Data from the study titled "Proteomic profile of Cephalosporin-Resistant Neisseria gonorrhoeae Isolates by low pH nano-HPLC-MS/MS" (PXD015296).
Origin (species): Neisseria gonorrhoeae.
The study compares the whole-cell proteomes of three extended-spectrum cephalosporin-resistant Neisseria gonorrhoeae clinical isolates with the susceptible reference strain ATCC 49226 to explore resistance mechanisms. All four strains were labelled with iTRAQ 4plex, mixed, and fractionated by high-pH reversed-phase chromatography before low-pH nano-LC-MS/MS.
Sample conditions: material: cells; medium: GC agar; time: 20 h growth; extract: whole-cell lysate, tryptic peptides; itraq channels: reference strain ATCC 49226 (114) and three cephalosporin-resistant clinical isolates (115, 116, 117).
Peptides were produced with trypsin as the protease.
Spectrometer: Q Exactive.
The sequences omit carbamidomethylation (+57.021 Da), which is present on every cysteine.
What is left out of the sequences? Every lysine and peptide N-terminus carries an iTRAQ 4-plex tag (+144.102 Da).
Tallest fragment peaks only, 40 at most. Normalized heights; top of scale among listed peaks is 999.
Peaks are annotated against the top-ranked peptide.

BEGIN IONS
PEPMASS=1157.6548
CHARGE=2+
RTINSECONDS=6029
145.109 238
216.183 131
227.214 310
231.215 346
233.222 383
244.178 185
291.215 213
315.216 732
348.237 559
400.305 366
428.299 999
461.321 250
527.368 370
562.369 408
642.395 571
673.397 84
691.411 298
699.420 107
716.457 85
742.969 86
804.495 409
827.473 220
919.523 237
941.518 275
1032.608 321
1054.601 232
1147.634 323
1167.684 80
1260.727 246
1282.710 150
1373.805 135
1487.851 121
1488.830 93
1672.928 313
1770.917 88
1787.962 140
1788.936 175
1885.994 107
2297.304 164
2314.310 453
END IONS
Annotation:
y1 291.215
y2 348.237
y3 461.321
y4 562.369
y5 691.411
y6 804.495
y7 919.523
y8 1032.608
y9 1147.634
y10 1260.727
y11 1373.805
y12 1487.851
y14 1672.928
y15 1787.962
b1 244.178
b2 315.216
b3 428.299
b4 527.368
b5 642.395
b6 699.420
b7 827.473
b8 941.518
b9 1054.601
b10 1167.684
b11 1282.710
y5-H2O 673.397
y15-NH3 1770.917
a1 216.183
a3 400.305
p 2314.310
whole tag 145.109
Peptide call: VAIVDGQNLLDLDIETLGK (confidence 99%)
Chemical formula: C97[13C]6H176N24[15N]2O33
Calculated mass: 2313.3035 Da
Precursor error: -3.7 ppm
Share of listed intensity explained: 84%
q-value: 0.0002
Observed mass: 2313.295 Da
Residues the ladder does not order: none